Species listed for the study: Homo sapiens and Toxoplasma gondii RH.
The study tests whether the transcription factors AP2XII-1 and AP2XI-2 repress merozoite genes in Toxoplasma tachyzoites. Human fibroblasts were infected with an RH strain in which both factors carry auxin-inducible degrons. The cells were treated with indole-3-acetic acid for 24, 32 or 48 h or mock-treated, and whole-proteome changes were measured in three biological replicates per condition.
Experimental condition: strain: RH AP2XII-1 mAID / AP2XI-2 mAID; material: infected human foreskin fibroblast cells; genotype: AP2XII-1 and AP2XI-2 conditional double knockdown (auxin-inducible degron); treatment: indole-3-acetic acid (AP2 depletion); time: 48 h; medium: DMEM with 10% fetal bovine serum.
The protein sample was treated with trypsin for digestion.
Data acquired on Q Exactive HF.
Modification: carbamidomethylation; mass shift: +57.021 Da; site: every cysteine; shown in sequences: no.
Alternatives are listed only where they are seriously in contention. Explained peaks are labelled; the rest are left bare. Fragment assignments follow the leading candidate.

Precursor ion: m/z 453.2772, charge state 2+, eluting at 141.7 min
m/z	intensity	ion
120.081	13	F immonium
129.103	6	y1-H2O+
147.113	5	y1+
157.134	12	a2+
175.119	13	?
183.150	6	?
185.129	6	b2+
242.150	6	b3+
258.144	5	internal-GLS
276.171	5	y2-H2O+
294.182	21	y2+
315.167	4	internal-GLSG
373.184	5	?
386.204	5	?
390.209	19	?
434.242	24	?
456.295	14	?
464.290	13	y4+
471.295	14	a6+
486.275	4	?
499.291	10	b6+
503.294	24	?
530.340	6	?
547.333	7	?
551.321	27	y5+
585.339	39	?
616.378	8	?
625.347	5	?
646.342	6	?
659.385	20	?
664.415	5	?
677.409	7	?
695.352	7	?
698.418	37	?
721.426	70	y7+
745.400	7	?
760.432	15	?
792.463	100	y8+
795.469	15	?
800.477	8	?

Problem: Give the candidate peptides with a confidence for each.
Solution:
1. IAGLSGIFK, 99%

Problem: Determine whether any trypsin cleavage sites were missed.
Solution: No missed sites.

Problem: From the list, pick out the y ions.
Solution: y1, y2, y4, y5, y7 and y8.